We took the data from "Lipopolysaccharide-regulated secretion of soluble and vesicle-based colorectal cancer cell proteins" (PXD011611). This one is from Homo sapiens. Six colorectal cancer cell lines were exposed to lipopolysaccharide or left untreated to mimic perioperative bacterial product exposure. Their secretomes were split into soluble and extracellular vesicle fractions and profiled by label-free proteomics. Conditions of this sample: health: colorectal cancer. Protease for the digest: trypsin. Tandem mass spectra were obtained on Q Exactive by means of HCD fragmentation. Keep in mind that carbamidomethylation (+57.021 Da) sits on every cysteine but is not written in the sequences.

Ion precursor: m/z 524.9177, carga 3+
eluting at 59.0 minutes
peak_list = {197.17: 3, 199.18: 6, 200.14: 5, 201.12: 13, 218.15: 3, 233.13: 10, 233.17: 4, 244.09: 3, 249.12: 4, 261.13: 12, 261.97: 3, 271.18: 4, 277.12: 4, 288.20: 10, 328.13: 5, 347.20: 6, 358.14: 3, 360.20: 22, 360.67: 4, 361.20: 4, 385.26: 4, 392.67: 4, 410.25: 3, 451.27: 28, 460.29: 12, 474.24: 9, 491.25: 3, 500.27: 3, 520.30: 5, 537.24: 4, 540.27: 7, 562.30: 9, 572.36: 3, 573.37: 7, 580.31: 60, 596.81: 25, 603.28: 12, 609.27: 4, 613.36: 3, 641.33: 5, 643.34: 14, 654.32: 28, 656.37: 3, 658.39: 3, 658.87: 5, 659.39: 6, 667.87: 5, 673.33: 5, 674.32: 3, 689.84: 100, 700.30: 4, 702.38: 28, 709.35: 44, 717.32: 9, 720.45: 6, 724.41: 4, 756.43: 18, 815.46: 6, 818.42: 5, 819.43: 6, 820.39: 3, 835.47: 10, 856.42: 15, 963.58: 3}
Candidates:
1) M(+15.99)LVNENFEEYLR (prob. 99%)
PTMs: oxidation on M1 | Theoretical neutral mass: 1571.7290 Da | Precursor mass error: +1.4 ppm | Share of listed intensity explained: 37% | Backbone bonds with an ion: 9 of 11 | Source protein: Retinol-binding protein 1 (RBP1, P09455) | Protein's organism: Homo sapiens | Neutral mass: 1571.731 Da | Order not shown by the fragments: M1-L2, L11-R12
Marked peaks:
mz,ion
580.31,y4
709.35,y5
451.27,y3
360.20,b3
856.42,y6
261.13,b2
603.28,b5
288.20,y2
233.13,a2
717.32,b6
562.30,y4-H2O
474.24,b4
271.18,y2-NH3
700.30,b6-NH3
358.14,internal-NEN